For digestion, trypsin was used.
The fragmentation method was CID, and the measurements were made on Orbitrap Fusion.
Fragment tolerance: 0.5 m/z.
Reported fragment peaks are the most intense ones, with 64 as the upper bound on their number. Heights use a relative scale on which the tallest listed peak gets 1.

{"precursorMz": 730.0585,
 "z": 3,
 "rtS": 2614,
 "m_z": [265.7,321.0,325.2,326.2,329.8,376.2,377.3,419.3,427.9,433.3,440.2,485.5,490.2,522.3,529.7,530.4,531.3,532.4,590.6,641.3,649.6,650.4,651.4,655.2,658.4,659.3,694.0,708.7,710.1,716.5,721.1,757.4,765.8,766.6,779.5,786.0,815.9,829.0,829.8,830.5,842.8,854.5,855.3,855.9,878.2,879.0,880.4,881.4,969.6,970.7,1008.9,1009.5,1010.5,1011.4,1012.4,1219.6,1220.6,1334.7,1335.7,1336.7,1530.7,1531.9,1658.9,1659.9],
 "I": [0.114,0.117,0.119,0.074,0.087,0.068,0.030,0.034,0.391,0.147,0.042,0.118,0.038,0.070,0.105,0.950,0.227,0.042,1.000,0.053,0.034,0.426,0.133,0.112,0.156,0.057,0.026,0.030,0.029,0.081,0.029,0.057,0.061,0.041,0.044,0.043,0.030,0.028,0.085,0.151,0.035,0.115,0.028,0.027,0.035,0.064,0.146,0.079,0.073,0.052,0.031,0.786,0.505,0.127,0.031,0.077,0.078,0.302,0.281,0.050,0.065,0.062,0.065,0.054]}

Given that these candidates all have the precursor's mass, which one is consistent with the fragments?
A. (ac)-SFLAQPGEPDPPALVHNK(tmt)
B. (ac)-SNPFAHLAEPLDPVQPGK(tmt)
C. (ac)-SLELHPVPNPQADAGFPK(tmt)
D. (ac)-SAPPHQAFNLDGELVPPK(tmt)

The answer is (ac)-SNPFAHLAEPLDPVQPGK(tmt), option B. Count of matched b and y ions: 5 for A, 24 for B, 4 for C and 6 for D.

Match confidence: firm
Peak labels:
- y3^2, 265.7
- y4^2, 329.8
- y1, 376.2
- y6^2, 427.9
- y2, 433.3
- y7^2, 485.5
- y3, 530.4
- y9^2, 590.6
- y4-NH3, 641.3
- y10^2, 655.2
- y4, 658.4
- y4+i, 659.3
- b13^2, 716.5
- b15^2, 829.8
- y6, 854.5
- b8, 880.4
- b8+i, 881.4
- y7, 969.6
- y7+i, 970.7
- b9, 1009.5
- b9+i, 1010.5
- b11, 1219.6
- b12, 1334.7
- b12+i, 1335.7
- b14, 1530.7
- b14+i, 1531.9
- b15, 1658.9
- b15+i, 1659.9